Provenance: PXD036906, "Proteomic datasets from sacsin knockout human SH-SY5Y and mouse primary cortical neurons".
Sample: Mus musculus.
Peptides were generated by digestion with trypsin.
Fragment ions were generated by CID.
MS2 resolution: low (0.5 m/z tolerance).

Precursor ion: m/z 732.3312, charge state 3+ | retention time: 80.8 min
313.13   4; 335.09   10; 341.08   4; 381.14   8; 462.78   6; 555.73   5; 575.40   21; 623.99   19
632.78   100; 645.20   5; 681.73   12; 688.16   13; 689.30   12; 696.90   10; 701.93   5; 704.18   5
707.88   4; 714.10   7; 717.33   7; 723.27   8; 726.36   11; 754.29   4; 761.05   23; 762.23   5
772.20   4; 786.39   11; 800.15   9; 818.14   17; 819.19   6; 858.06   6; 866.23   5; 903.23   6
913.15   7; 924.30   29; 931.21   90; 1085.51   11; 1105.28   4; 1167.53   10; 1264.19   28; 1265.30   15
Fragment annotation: no ion series assigned
Assignment: no peptide assigned
Precursor neutral mass: 2193.972 Da